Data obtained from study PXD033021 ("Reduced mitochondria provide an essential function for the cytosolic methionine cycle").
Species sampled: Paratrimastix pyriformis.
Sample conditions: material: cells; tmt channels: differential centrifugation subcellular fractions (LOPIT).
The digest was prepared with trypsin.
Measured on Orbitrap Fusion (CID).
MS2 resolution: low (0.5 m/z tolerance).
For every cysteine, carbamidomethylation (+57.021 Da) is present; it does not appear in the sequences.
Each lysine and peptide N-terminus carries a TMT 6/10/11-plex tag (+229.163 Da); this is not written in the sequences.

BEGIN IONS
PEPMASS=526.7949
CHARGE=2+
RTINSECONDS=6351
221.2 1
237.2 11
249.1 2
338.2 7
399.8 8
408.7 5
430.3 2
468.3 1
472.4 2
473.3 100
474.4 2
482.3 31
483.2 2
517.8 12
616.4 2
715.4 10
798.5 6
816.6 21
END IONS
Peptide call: EAVSVTFA (confidence 99%)
Calculated mass: 1051.5753 Da
Mass error: -0.0 ppm
Explained intensity: 32%
Protein: Heat shock 70 kDa protein (PAPYR_5840, A0ABQ8UL59)
Protein's organism: Paratrimastix pyriformis
Fragment assignments:
b6+	816.6
p-H2O++	517.8
y2+	237.2
b5+	715.4
y3+	338.2
b6-H2O+	798.5
b2+	430.3
b4+	616.4